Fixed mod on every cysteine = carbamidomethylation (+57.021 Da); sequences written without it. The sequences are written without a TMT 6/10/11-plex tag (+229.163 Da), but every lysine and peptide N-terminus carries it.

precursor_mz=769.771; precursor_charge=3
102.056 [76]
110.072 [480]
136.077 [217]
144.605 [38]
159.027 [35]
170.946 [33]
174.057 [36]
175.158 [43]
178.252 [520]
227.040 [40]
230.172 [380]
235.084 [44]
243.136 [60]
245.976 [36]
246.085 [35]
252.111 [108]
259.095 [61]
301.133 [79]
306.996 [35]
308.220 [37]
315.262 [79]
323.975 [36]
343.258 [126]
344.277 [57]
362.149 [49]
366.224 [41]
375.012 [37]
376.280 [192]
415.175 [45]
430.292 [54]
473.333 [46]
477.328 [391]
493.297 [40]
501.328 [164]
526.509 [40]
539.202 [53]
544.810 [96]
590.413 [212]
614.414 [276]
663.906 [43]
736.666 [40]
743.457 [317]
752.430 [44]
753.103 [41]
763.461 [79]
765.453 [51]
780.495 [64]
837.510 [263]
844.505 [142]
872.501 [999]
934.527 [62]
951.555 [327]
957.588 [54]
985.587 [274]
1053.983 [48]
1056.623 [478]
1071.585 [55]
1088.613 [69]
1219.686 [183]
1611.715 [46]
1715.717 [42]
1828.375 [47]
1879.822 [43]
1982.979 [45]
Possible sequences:
- ISALEEIAYHNGW[Trp->Kynurenin]ITK: 0.90
Modified residues: oxidation to kynurenine on W13
Molecular formula: C100[13C]8H169N23[15N]2O30
Monoisotopic mass: 2306.2676 Da
Intensity explained: 79%
Cleavages seen: 15 of 15
Source protein: Glucose-1-phosphate thymidylyltransferase (Dhaf_4472, B8FWH6)
Interpreted peaks:
102.056 [76] imm E
110.072 [480] imm H
136.077 [217] imm Y
144.605 [38] n/a
159.027 [35] n/a
170.946 [33] n/a
174.057 [36] n/a
175.158 [43] n/a
178.252 [520] n/a
227.040 [40] n/a
230.172 [380] tag ion
235.084 [44] n/a
243.136 [60] LE internal
245.976 [36] n/a
246.085 [35] n/a
252.111 [108] HN internal
259.095 [61] EE internal
301.133 [79] YH internal
306.996 [35] n/a
308.220 [37] n/a
315.262 [79] a1
323.975 [36] n/a
343.258 [126] b1
344.277 [57] n/a
362.149 [49] NGW[Trp->Kynurenin] internal
366.224 [41] n/a
375.012 [37] n/a
376.280 [192] y1
415.175 [45] YHN internal
430.292 [54] b2
473.333 [46] a3
477.328 [391] y2
493.297 [40] n/a
501.328 [164] b3
526.509 [40] n/a
539.202 [53] n/a
544.810 [96] y7(2+)
590.413 [212] y3
614.414 [276] b4
663.906 [43] n/a
736.666 [40] n/a
743.457 [317] b5
752.430 [44] n/a
753.103 [41] n/a
763.461 [79] y4-NH3
765.453 [51] n/a
780.495 [64] y4
837.510 [263] y5
844.505 [142] a6
872.501 [999] b6
934.527 [62] y6-NH3
951.555 [327] y6
957.588 [54] a7
985.587 [274] b7
1053.983 [48] n/a
1056.623 [478] b8
1071.585 [55] y7-NH3
1088.613 [69] y7
1219.686 [183] b9
1611.715 [46] n/a
1715.717 [42] n/a
1828.375 [47] n/a
1879.822 [43] n/a
1982.979 [45] n/a

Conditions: In terms of species, the sample is from Desulfitobacterium hafniense DCB-2. Sample conditions: strain: DCB-2; material: cells; extract: OFF-Gel peptide fraction; fraction: 05. The sample was digested using trypsin. Which instrument and fragmentation? Orbitrap Fusion Lumos and HCD.